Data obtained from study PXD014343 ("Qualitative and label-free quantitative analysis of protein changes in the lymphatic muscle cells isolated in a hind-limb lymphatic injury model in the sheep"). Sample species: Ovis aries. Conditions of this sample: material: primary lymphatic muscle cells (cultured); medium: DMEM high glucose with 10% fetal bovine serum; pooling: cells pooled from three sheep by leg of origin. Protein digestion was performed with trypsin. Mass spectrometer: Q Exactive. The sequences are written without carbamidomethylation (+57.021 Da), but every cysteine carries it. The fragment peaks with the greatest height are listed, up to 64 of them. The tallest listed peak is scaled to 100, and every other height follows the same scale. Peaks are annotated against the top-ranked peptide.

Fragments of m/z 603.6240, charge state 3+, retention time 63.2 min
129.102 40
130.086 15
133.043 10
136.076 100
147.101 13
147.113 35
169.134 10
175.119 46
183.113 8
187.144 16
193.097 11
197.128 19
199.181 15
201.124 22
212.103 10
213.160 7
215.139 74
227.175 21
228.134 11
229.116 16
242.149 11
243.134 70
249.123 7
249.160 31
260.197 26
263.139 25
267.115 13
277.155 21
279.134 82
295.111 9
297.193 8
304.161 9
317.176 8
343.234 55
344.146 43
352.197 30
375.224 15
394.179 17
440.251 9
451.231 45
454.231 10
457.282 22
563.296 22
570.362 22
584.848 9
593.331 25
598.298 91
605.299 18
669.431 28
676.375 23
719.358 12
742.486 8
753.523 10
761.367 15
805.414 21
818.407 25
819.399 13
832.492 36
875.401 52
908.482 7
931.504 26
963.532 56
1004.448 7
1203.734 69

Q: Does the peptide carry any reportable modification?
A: Negative.

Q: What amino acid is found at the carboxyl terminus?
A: R (arginine).

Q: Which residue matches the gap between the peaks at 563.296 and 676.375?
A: The peaks are 113.079 apart, matching leucine or isoleucine (L/I) with residue mass 113.084.

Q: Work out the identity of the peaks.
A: 175.12 y1+, 304.16 y2+, 451.23 y3+, 598.30 y4+, 761.37 y5+, 875.40 y7+, 1004.45 y8+, 215.14 b2+, 352.20 b3+, 563.30 b6+, 676.38 b7+, 805.41 b8+, 197.13 b2-H2O+, 187.14 a2+, 212.10 int PGG, 228.13 int GGL, 454.23 int PGGLE, 136.08 imm Y

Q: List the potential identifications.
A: TLHPGGLEEGGYFFER - 99%

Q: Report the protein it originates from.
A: hyaluronoglucosaminidase (JEQ12_007791, A0A836CWL7), residues 185 to 200 (shared; other genes: 1).

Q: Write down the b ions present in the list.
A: b2, b3, b6, b7 and b8.